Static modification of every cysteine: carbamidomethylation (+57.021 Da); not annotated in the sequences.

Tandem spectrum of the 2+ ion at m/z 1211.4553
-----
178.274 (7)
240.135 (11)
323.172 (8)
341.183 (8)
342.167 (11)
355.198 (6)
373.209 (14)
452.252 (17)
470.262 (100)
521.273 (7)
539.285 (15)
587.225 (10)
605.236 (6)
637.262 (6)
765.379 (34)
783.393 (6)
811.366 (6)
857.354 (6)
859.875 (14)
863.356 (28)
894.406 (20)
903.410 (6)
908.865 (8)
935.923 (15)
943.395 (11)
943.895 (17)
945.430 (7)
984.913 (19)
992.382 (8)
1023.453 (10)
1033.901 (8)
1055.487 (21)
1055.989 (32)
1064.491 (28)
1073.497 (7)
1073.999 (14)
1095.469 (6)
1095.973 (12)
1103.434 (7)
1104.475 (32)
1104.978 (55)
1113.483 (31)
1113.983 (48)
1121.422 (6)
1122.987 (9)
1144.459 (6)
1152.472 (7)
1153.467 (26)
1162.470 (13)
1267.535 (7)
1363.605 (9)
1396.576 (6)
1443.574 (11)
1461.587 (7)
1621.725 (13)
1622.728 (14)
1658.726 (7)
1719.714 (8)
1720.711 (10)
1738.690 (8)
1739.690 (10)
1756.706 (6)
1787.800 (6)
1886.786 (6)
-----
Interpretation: EKT[Phospho]PS[Phospho]PKEEDEEPES[Phospho]PPEK (prob. 99%)
Mods: phosphorylation on T3, phosphorylation on S5 and phosphorylation on S15 | Measured neutral mass: 2420.896 Da | Order not fixed by the main ion series: E1-S5, P6-E12, P13-E14, P17-K19
Peaks accounted for: 373.209 [y3+], 470.262 [y4+], 637.262 [y5+], 863.356 [y7+], 1719.714 [y14+], 355.198 [y3-H2O+], 452.252 [y4-H2O+], 539.285 [y5-H3PO4+], 765.379 [y7-H3PO4+], 1023.453 [y9-H3PO4+], 1103.434 [y9-H2O+], 1267.535 [y11-H3PO4+], 1396.576 [y12-H3PO4+], 1621.725 [y14-H3PO4+], 811.366 [y14-H3PO4++], 943.395 [y16-H3PO4++], 1033.901 [y17-H3PO4++], 240.135 [b2-H2O+], 341.183 [b3-H3PO4+], 605.236 [b5-H3PO4+], 1461.587 [b12-H3PO4+], 1162.470 [p-H3PO4++], 943.895 [y16-H3PO4++ isotope], 1622.728 [y14-H3PO4+ isotope], 1720.711 [y14+ isotope]

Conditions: Species listed for the study: Saccharomyces cerevisiae and Homo sapiens. Sample details: extract: phosphopeptides (Fe(III)-IMAC enrichment). Spectra from Orbitrap Fusion Lumos.